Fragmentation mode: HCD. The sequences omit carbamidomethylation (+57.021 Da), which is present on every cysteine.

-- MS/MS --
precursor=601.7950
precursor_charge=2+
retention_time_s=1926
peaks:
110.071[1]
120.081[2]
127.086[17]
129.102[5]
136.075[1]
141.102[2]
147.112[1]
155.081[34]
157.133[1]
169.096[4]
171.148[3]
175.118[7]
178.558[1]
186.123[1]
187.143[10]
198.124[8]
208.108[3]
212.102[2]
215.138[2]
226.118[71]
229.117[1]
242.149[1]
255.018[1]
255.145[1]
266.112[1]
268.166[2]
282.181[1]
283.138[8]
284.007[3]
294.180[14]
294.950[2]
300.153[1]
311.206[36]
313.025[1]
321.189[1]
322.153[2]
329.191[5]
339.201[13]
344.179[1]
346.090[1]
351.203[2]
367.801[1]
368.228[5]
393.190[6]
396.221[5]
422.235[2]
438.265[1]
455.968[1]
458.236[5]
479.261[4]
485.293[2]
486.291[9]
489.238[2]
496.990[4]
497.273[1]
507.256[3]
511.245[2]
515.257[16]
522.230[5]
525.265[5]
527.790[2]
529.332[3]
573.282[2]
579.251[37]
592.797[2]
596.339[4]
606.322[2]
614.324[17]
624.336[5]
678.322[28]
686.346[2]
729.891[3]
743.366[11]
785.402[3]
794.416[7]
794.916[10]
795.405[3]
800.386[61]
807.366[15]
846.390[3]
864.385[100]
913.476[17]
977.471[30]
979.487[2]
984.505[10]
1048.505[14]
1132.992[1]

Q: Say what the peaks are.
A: y1 = 175.118; y2 = 322.153; y3 = 393.190; y4 = 522.230; y5 = 579.251; y6 = 678.322; y7 = 807.366; y8 = 864.385; y9 = 977.471; y9++ = 489.238; y10 = 1048.505; y11++ = 573.282; b2 = 155.081; b3 = 226.118; b4 = 339.201; b5 = 396.221; b6 = 525.265; b7 = 624.336; y3-CH4SO = 329.191; y4-CH4SO = 458.236; y5-CH4SO = 515.257; y6-CH4SO = 614.324; y7-CH4SO = 743.366; y8-CH4SO = 800.386; y9-CH4SO = 913.476; y10-CH4SO = 984.505; b3-H2O = 208.108; b4-H2O = 321.189; b6-H2O = 507.256; b7-H2O = 606.322; a2 = 127.086; a3 = 198.124; a4 = 311.206; a5 = 368.228; a6 = 497.273; a7 = 596.339; int. PA-CO = 141.102; int. PA = 169.096; int. EV = 229.117; int. ALG = 242.149; int. PAL = 282.181; int. LGE = 300.153

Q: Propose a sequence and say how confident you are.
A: GPALGEVGEAM[+15.9949]R
Probability correct: 99%

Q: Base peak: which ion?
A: The peak at m/z 864.385 comes from y8, that is, the last 8 residues (GEVGEAMR), charge 1+.

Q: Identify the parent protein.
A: Endophilin-A1 (SH3GL2, Q99962), residues 111 to 122.